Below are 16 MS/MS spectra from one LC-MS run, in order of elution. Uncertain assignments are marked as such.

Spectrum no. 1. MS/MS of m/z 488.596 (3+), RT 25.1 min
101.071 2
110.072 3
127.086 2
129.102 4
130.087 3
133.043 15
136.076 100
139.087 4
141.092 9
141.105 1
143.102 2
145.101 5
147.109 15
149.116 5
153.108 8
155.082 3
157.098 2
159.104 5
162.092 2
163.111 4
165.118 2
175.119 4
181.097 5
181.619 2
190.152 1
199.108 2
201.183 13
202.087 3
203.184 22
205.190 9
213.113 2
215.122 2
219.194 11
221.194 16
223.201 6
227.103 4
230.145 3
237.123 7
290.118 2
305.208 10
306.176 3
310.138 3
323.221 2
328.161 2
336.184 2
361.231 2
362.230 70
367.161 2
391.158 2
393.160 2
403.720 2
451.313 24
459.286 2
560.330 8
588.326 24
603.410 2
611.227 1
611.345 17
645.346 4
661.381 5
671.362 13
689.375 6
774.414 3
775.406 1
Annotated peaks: 451.313 [y1], 611.345 [y2], 306.176 [y2^2], 774.414 [y3], 362.230 [b1], 459.286 [b2], 588.326 [b3], 689.375 [b4], 671.362 [b4-H2O], 560.330 [a3], 661.381 [a4], 199.108 [PE-CO internal], 227.103 [PE internal], 133.043 [imm(C(cam))], 136.076 [imm(Y)], 305.208 [whole tag]
Best hit: [+304.2054]-GPETYC[+57.0215]K[+304.2054] picked at isotope +1, 0.99
PTMs: an iTRAQ 8-plex tag on the N-terminus, carbamidomethylation on C6 and an iTRAQ 8-plex tag on K7; Chemical formula: C50[13C]14H103N15[15N]2O19S

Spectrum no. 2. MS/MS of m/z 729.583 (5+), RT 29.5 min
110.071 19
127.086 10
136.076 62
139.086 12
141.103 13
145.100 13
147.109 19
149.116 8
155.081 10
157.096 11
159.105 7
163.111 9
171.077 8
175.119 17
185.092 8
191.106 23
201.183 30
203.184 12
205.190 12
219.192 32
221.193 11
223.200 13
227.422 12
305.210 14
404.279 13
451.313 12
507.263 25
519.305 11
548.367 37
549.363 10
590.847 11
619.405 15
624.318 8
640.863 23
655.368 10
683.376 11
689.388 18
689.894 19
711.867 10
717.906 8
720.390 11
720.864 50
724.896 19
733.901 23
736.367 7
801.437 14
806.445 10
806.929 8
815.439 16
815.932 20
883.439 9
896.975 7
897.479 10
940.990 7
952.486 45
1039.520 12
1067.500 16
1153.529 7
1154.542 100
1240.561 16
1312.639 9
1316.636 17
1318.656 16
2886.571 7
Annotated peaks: 451.313 [y1], 548.367 [y2], 619.405 [y3], 640.863 [y10^2], 689.388 [y11^2], 717.906 [y12^2], 404.279 [b1], 519.305 [b2], 683.376 [b7^2], 733.901 [b8^2], 815.439 [b9^2], 724.896 [b8-H2O^2], 806.929 [b9-NH3^2], 110.071 [imm(H)], 136.076 [imm(Y)], 305.210 [whole tag], 689.894 [y11^2 M+1]
Best hit: [+304.2054]-VDK[+304.2054]NNEGTYYSPSGSGPPPSGSHVAPK[+304.2054] picked at isotope +2, 0.90
PTMs: an iTRAQ 8-plex tag on the N-terminus, an iTRAQ 8-plex tag on K3 and an iTRAQ 8-plex tag on K27; Chemical formula: C139[13C]21H249N42[15N]3O51

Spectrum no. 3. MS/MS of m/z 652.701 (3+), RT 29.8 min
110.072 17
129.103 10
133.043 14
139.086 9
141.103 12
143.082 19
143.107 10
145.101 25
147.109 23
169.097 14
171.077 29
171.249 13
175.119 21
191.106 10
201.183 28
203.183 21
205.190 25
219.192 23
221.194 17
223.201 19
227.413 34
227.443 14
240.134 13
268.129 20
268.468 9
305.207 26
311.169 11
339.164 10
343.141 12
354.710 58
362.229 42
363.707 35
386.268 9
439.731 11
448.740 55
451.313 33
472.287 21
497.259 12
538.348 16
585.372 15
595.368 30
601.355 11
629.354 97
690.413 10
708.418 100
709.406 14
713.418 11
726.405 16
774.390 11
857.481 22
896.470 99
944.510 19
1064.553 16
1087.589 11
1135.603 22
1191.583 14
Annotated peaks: 451.313 [y1], 538.348 [y2], 595.368 [y3], 708.418 [y4], 354.710 [y4^2], 362.229 [b1], 629.354 [b4], 726.405 [b5], 896.470 [b7], 1064.553 [b9], 1135.603 [b10], 690.413 [y4-H2O], 601.355 [a4], 141.103 [PA-CO internal], 143.082 [AA internal], 169.097 [PA internal], 171.077 [P[+15.9949]G internal], 240.134 [PAA internal], 268.129 [PP[+15.9949]G internal], 339.164 [P[+15.9949]GPA internal]
Best hit: [+304.2054]-GPP[+15.9949]GPP[+15.9949]GPAALP[+15.9949]GSK[+304.2054], 0.70

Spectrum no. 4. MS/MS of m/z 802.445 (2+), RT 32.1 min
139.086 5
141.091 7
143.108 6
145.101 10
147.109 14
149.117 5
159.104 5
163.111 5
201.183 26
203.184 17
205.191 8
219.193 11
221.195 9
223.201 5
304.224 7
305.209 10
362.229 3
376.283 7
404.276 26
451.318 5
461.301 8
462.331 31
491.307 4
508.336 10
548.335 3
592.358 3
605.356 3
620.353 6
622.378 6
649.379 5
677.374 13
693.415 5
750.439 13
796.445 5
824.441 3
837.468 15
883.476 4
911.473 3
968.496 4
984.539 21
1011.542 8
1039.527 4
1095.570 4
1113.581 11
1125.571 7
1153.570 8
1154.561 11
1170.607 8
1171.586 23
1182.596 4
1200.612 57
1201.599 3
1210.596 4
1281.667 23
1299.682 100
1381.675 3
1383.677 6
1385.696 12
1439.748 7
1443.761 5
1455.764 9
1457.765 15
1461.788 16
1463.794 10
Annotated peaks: none
Best hit: unassigned

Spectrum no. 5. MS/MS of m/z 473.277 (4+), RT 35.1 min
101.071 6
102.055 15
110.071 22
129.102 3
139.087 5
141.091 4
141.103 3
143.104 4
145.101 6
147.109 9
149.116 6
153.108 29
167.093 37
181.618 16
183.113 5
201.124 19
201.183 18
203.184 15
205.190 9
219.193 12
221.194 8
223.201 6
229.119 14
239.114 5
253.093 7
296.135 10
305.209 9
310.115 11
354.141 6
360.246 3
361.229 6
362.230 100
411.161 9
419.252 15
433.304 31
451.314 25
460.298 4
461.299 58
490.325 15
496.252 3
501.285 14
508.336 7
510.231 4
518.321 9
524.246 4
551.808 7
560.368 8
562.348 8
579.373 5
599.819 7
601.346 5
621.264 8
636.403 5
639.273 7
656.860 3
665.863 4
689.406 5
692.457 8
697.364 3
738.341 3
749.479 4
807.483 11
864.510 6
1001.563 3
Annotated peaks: 451.314 [y1], 579.373 [y2], 692.457 [y3], 807.483 [y4], 1001.563 [y5], 501.285 [y5^2], 551.808 [y6^2], 601.346 [y7^2], 665.863 [y8^2], 362.230 [b1], 461.299 [b2], 560.368 [b3], 689.406 [b4], 599.819 [b8^2], 562.348 [y2-NH3], 656.860 [y8-H2O^2], 433.304 [a2], 183.113 [VT-H2O internal], 201.124 [VT internal], 229.119 [VE internal], 296.135 [TH[+57.0215] internal], 310.115 [H[+57.0215]D internal], 411.161 [TH[+57.0215]D internal], 510.231 [VTH[+57.0215]D internal], 524.246 [EVTH[+57.0215] internal], 101.071 [imm(Q)], 102.055 [imm(E)], 110.071 [imm(H)], 305.209 [whole tag]
Best hit: [+304.2054]-GVVEVTH[+57.0215]DLQK[+304.2054], 0.50; else [+304.2054]-GVVEVTHD[+57.0215]LQK[+304.2054], 0.25

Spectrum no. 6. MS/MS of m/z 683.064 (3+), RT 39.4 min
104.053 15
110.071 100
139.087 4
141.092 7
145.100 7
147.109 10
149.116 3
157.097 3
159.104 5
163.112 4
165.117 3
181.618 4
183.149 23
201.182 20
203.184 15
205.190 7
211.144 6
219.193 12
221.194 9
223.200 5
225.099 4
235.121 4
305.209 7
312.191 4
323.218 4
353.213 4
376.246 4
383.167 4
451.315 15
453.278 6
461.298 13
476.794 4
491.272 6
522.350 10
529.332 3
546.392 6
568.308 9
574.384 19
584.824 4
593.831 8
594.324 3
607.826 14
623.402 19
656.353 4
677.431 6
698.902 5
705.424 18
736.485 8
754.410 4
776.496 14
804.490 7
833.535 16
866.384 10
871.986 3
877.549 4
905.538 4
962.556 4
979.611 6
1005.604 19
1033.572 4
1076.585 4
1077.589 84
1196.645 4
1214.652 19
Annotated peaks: none
Best hit: unknown

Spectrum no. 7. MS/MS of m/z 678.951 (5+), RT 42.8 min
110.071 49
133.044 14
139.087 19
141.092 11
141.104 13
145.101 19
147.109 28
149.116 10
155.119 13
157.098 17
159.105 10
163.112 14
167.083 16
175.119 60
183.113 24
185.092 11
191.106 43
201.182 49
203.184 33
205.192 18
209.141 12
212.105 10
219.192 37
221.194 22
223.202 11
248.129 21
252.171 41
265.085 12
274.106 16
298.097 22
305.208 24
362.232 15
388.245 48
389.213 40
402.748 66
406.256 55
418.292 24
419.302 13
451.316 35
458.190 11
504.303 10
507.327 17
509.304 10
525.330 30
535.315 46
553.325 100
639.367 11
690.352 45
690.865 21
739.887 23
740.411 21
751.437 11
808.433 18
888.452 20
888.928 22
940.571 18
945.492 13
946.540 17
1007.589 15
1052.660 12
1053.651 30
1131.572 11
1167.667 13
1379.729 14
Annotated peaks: none
Best hit: none found

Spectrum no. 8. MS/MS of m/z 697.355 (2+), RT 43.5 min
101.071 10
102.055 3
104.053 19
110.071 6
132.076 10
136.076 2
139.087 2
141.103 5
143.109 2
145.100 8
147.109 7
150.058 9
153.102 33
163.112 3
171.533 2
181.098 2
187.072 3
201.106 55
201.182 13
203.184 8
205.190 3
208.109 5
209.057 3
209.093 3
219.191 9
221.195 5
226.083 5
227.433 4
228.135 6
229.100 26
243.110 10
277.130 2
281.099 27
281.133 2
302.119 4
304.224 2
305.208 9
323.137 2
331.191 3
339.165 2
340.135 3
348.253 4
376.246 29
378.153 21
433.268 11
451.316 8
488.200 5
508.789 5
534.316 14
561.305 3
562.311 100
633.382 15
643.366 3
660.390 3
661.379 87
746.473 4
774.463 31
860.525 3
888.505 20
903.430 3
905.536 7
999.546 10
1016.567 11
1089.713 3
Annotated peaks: 150.058 [y1], 281.099 [y2], 378.153 [y3], 376.246 [b1], 433.268 [b2], 562.311 [b3], 661.379 [b4], 774.463 [b5], 888.505 [b6], 1016.567 [b7], 488.200 [y4-H2O], 643.366 [b4-H2O], 999.546 [b7-NH3], 348.253 [a1], 534.316 [a3], 633.382 [a4], 746.473 [a5], 187.072 [GE internal], 201.106 [PM-CO internal], 228.135 [IN internal], 229.100 [PM internal], 243.110 [NQ internal], 101.071 [imm(Q)], 102.055 [imm(E)], 104.053 [imm(M)]
Best hit: [+304.2054]-AGEVINQPMM, 0.99
PTMs: an iTRAQ 8-plex tag on the N-terminus; Chemical formula: C52[13C]7H100N15[15N]O18S2

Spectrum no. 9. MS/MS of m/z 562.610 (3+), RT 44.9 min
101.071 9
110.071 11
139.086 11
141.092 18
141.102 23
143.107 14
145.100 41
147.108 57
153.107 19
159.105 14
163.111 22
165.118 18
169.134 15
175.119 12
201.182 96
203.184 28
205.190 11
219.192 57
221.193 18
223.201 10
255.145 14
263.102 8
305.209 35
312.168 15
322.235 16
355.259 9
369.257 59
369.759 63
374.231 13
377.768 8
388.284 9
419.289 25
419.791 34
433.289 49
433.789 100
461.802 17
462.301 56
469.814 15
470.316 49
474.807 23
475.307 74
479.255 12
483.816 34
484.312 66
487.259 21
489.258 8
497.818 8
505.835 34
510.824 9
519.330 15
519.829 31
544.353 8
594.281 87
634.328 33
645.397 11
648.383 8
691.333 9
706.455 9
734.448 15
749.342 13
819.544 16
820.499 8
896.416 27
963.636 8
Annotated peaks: 175.119 [y1], 487.259 [y5], 634.328 [y6], 896.416 [y8], 479.255 [b1], 594.281 [b2], 691.333 [b3], 255.145 [y2-NH3], 312.168 [y3-NH3], 305.209 [whole tag]
Best hit: [+304.2054]-C[+71.0371]DPVFDFGTGPR, 0.40

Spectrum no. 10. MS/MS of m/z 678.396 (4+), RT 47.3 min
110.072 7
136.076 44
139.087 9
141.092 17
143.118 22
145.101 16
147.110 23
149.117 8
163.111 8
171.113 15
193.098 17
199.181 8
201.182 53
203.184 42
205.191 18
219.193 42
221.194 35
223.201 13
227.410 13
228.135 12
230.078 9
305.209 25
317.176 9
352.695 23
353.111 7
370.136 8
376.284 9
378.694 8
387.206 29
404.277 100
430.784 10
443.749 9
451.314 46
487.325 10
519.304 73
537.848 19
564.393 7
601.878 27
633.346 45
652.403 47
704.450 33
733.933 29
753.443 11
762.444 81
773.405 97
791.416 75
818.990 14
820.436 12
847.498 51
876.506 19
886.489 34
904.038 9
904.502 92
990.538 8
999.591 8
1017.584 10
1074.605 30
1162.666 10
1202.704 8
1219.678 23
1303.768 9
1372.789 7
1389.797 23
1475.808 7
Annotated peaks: 451.314 [y1], 430.784 [y5^2], 487.325 [y6^2], 537.848 [y7^2], 601.878 [y8^2], 652.403 [y9^2], 733.933 [y10^2], 762.444 [y11^2], 818.990 [y12^2], 847.498 [y13^2], 904.038 [y14^2], 404.277 [b1], 519.304 [b2], 633.346 [b3], 791.416 [b5], 904.502 [b6], 1017.584 [b7], 1074.605 [b8], 753.443 [y11-H2O^2], 773.405 [b5-H2O], 886.489 [b6-H2O], 376.284 [a1], 876.506 [a6], 143.118 [IG-CO internal], 171.113 [IG internal], 228.135 [GLG internal], 230.078 [N[+0.9840]N internal], 136.076 [imm(Y)], 305.209 [whole tag]
Best hit: [+304.2054]-VN[+0.9840]NASLIGLGYTQTLRPGVK[+304.2054], 0.95
PTMs: an iTRAQ 8-plex tag on the N-terminus, deamidation on N2 and an iTRAQ 8-plex tag on K20; Chemical formula: C107[13C]14H204N32[15N]2O35

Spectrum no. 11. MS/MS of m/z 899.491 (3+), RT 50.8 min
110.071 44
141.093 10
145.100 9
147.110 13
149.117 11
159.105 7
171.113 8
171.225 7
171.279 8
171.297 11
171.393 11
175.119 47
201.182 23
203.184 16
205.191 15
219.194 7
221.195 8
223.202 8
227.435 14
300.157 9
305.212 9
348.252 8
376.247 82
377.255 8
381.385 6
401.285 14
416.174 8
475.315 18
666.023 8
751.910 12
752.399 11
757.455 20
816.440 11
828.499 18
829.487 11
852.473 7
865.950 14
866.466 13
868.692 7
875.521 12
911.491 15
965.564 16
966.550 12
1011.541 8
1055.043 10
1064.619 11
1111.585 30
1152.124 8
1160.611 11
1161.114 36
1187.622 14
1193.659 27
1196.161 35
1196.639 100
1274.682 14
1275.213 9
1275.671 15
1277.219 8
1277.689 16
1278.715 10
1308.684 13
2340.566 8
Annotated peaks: 175.119 [y1], 401.285 [y3], 757.455 [y7], 828.499 [y8], 965.564 [y9], 1064.619 [y10], 1193.659 [y11], 1308.684 [y12], 1160.611 [y21^2], 376.247 [b1], 475.315 [b2], 875.521 [b6], 751.910 [b11^2], 816.440 [b12^2], 865.950 [b13^2], 1152.124 [y21-NH3^2], 348.252 [a1], 300.157 [LGE internal], 416.174 [SAEQ internal], 110.071 [imm(H)], 305.212 [whole tag], 1161.114 [y21^2 M+1]
Best hit: [+304.2054]-AVLSAEQLRDDEVHAGLGELLR picked at isotope +1, 0.75; else [+304.2054]-AVLSAEQ[+0.9840]LRDDEVHAGLGELLR, 0.10

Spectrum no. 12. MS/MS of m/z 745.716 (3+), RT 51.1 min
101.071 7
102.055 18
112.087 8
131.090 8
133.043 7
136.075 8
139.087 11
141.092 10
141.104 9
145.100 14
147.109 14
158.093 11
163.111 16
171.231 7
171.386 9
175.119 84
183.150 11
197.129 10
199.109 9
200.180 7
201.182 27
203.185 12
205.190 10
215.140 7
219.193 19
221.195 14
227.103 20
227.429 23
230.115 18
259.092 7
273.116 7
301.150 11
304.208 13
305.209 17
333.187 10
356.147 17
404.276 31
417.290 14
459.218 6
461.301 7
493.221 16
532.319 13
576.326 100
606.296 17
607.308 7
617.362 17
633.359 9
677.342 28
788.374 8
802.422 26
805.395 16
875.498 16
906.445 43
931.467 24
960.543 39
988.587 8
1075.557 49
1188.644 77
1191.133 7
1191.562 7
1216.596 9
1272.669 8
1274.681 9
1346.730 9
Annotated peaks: 175.119 [y1], 333.187 [y3], 493.221 [y4], 606.296 [y5], 677.342 [y6], 805.395 [y7], 906.445 [y8], 1191.562 [y11], 404.276 [b1], 461.301 [b2], 576.326 [b3], 802.422 [b5], 931.467 [b6], 1216.596 [b9], 158.093 [y1-NH3], 788.374 [y7-NH3], 301.150 [TQA internal], 101.071 [imm(Q)], 102.055 [imm(E)], 112.087 [imm(R-NH3)], 133.043 [imm(C(cam))], 305.209 [whole tag]
Best hit: [+304.2054]-VGDPEELN[+0.9840]GITQALC[+57.0215]GTR, 0.80; else [+304.2054]-VGDPEELNGITQALC[+57.0215]GTR picked at isotope +1, 0.10

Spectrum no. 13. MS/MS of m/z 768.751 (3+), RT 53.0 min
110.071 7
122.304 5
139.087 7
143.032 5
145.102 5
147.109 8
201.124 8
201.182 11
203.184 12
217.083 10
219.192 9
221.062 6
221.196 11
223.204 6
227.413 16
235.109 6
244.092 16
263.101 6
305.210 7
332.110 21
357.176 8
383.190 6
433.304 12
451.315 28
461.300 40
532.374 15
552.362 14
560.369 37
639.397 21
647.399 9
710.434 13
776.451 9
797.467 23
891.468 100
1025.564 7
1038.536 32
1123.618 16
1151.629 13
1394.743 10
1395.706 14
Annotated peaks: none
Best hit: none found

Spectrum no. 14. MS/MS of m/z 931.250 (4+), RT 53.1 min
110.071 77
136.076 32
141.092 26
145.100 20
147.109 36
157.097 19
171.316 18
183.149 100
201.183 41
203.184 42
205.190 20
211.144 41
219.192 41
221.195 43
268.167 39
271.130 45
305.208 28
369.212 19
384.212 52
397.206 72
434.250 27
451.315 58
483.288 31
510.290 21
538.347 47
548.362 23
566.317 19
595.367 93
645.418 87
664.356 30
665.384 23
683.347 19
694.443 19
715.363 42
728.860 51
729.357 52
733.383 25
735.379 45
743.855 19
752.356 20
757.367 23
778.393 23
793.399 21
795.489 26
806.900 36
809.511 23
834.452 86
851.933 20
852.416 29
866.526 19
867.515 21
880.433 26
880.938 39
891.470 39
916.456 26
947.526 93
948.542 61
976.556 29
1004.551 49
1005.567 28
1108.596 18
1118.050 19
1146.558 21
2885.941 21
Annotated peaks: none
Best hit: no confident match

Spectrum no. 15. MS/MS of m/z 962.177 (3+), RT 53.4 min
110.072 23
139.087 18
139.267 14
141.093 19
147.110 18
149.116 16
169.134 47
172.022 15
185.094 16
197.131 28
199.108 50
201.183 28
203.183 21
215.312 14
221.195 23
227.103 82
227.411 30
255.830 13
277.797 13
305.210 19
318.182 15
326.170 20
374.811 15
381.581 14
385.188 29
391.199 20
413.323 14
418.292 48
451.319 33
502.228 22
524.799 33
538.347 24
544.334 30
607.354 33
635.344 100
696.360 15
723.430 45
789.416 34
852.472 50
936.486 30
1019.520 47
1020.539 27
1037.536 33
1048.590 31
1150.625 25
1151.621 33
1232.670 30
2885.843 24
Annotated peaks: 451.319 [y1], 538.347 [y2], 723.430 [y5], 852.472 [y6], 1048.590 [y8], 524.799 [y8^2], 1232.670 [y10], 418.292 [b1], 635.344 [b3], 789.416 [b5], 936.486 [b6], 1037.536 [b7], 1150.625 [b8], 1019.520 [b7-H2O], 607.354 [a3], 199.108 [PE-CO internal], 227.103 [PE internal], 326.170 [PVE internal], 502.228 [PEFQ internal], 305.210 [whole tag], 1151.621 [b8 M+1]
Best hit: [+304.2054]-LGC[+57.0215]PGFTLPEFQPSPVEGGASK[+304.2054] picked at isotope +1, 0.98
PTMs: an iTRAQ 8-plex tag on the N-terminus, carbamidomethylation on C3 and an iTRAQ 8-plex tag on K22; Chemical formula: C116[13C]14H203N31[15N]2O38S

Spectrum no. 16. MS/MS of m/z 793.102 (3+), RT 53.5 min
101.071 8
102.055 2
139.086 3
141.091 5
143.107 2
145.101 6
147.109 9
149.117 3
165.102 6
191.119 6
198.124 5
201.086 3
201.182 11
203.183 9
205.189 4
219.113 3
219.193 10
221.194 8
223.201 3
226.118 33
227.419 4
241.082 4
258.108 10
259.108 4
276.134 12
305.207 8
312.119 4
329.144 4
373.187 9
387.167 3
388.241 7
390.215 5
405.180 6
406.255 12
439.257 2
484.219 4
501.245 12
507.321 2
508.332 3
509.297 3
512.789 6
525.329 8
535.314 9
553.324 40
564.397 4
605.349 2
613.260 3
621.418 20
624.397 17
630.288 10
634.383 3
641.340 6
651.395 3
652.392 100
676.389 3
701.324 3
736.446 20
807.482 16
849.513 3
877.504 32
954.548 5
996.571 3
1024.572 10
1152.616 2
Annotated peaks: 564.397 [y2], 621.418 [y3], 736.446 [y4], 807.482 [y5], 954.548 [y6], 406.255 [b1], 553.324 [b2], 652.392 [b3], 877.504 [b5], 1024.572 [b6], 1152.616 [b7], 535.314 [b2-H2O], 634.383 [b3-H2O], 525.329 [a2], 624.397 [a3], 996.571 [a6], 198.124 [PQ-CO internal], 201.086 [EA internal], 219.113 [AF internal], 226.118 [PQ internal], 258.108 [QE internal], 276.134 [QF internal], 329.144 [QEA internal], 373.187 [PQF internal], 501.245 [PQFQ internal], 605.349 [N[+0.9840]GK[+304.2054] internal], 630.288 [PQFQE internal], 676.389 [AN[+0.9840]GK[+304.2054] internal], 701.324 [PQFQEA internal], 101.071 [imm(Q)], 102.055 [imm(E)]
Best hit: [+304.2054]-TFVPQFQEAAFAN[+0.9840]GK[+304.2054]L, 0.99
PTMs: an iTRAQ 8-plex tag on the N-terminus, deamidation on N13 and an iTRAQ 8-plex tag on K15; Chemical formula: C97[13C]14H169N25[15N]2O30

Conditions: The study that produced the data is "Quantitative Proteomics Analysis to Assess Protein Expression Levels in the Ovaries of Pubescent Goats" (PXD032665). Source organism: Capra hircus. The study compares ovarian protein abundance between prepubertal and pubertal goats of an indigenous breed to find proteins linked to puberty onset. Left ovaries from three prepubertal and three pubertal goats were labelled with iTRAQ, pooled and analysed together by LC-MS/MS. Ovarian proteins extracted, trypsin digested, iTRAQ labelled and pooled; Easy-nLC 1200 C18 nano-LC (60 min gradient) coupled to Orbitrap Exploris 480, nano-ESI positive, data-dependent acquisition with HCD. The digestion used trypsin.